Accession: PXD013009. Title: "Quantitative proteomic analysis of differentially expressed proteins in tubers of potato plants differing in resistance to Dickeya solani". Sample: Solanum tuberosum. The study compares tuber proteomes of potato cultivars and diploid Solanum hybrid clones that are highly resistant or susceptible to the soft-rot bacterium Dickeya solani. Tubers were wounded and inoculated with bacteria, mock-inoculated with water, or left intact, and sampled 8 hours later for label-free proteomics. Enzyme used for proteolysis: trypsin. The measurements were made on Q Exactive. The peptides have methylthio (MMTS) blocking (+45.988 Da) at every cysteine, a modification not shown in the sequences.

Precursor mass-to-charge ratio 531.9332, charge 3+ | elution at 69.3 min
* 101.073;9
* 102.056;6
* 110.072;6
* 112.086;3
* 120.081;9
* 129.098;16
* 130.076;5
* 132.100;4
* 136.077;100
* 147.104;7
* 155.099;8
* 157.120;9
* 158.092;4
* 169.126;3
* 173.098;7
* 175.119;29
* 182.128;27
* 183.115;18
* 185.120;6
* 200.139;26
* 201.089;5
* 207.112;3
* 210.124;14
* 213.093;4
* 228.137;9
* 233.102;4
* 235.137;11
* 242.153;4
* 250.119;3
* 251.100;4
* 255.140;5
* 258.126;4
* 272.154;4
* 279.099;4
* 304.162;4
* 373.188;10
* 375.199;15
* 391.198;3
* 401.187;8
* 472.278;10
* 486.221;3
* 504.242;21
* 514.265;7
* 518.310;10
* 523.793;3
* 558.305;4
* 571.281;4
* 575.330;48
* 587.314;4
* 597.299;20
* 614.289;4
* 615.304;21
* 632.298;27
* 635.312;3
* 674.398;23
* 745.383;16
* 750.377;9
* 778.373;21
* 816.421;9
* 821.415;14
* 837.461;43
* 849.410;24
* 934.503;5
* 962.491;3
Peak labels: 175.119 y(1) +R, 304.162 y(2) +E, 375.199 y(3) +A, 504.242 y(4) +E, 632.298 y(5) +Q, 745.383 y(6) +L, 816.421 y(7) +A, 514.265 b(4), 615.304 b(5) +T, 778.373 b(6) +Y, 849.410 b(7) +A, 962.491 b(8) +L, 158.092 y(1)-NH3, 614.289 y(5)-H2O, 597.299 b(5)-H2O, 587.314 a(5), 750.377 a(6), 821.415 a(7), 934.503 a(8), 201.089 EA internal, 102.056 Imm-E, 112.086 Imm-R-NH3, 136.077 Imm-Y
Peptide: RDELTYALQEAER, high, 99%
Chemical formula: C67H108N20O25
Matched intensity: 48%
Bond coverage: 9 of 12
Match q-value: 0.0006
Probably mixed in: QVYVGPFVR (2+, m/z 532.80): 391.198 b(3), 518.310 y(4), 575.330 y(5), 674.398 y(6), 837.461 y(7)